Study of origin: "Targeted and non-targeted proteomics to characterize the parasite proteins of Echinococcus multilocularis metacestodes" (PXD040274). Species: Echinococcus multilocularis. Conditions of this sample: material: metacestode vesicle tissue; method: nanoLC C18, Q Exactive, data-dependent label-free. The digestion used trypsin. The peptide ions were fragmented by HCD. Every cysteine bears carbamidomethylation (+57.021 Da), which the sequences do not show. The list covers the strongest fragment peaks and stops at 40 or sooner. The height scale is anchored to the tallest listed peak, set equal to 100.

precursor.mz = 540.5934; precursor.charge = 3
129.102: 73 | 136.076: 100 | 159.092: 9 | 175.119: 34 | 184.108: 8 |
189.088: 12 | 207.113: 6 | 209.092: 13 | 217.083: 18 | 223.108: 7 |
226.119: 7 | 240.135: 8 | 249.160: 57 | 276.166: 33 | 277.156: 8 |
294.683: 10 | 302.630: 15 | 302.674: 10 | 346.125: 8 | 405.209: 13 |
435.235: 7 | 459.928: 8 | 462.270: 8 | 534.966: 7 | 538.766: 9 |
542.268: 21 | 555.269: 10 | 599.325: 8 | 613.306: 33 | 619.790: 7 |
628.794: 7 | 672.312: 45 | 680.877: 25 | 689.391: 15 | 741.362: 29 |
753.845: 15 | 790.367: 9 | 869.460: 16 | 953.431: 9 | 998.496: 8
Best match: IYSEEEKQAHETR (confidence 99%)
Molecular formula: C68H106N20O26; Error: -0.2 ppm; Intensity explained: 65%; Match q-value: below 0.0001; Protein match: Fch and double sh3 domains protein 2 (EmuJ_000257850, A0A087W252); Taxon: Echinococcus multilocularis; Precursor neutral mass: 1618.758 Da; Order not fixed by the main ion series: none
What each peak is: Imm-Y 136.076 | y1 175.119 | internal SE-CO 189.088 | internal SE 217.083 | a2 249.160 | y2 276.166 | b2 277.156 | internal SEE 346.125 | y3 405.209 | y7^2+ 435.235 | y4 542.268 | y9-H2O^2+ 555.269 | y5 613.306 | y10-H2O^2+ 619.790 | y10^2+ 628.794 | y11^2+ 672.312 | y6 741.362 | y12^2+ 753.845 | y7 869.460 | y8 998.496